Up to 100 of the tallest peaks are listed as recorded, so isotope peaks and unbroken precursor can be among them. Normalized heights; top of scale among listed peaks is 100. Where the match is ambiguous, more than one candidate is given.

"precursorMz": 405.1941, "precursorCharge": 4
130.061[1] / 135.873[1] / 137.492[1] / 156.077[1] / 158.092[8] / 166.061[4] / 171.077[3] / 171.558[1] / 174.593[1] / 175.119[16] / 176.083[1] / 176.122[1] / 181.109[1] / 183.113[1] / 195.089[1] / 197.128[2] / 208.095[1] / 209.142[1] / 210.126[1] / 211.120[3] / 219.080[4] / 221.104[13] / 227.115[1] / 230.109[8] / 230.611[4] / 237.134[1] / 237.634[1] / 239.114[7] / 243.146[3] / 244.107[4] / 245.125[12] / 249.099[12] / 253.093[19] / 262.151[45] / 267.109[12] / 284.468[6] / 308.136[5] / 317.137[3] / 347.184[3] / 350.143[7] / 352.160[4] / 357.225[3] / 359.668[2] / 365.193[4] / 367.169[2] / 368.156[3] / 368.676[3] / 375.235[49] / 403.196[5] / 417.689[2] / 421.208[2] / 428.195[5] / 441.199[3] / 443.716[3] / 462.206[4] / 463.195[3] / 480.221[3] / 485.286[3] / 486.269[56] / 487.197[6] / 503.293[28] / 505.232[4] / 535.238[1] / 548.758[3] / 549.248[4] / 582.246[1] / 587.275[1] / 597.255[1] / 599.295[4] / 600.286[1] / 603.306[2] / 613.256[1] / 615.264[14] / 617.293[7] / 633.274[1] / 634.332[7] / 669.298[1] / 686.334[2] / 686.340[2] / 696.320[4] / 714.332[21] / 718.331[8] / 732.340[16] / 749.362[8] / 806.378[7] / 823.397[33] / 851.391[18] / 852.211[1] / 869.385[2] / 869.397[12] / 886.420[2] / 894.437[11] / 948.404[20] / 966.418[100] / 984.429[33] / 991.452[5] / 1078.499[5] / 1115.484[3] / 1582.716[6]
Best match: EHTHQVHDMQLSR
Estimated probability: 0.99
PTMs: none | Elemental formula: C66H104N24O22S | Calculated mass: 1616.7478 Da | Precursor error: -0.3 ppm | Bonds covered: 10 of 12 | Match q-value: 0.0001 | Measured neutral mass: 1616.747 Da | Stretches of unproven order: E1-H2, H4-Q5
Identified fragments: 158.09 (y1-NH3), 175.12 (y1), 176.12 (y1 13C), 209.14 (internal VH-CO), 237.13 (internal VH), 239.11 (a2), 243.15 (y4-H2O²⁺), 244.11 (b4-H2O²⁺), 245.13 (y2-NH3), 249.10 (b2-H2O), 253.09 (internal HD), 262.15 (y2), 267.11 (b2), 308.14 (b5-H2O²⁺), 317.14 (b5²⁺), 350.14 (b3-H2O), 352.16 (internal VHD), 357.23 (y3-H2O), 365.19 (internal HQV), 368.16 (b3), 375.24 (y3), 443.72 (y7²⁺), 480.22 (internal QVHD), 485.29 (y4-H2O), 486.27 (y4-NH3), 503.29 (y4), 548.76 (y9-NH3²⁺), 613.26 (b10-H2O²⁺), 615.26 (b5-H2O), 617.29 (y10-NH3²⁺), 633.27 (b5), 634.33 (y5), 714.33 (b6-H2O), 732.34 (b6), 749.36 (y6), 851.39 (b7-H2O), 869.40 (b7), 886.42 (y7), 966.42 (b8-H2O), 984.43 (b8)

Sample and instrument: Species listed for the study: Spodoptera frugiperda and Trichoplusia ni. The sample: strain: High Five; material: cells; extract: tryptic peptides, high pH reversed-phase prefractionated; method: MaxQuant Andromeda peak list, HCD FTMS. The proteins had been digested by trypsin. Fragments with a clear isotope pattern were recalculated as singly charged ions.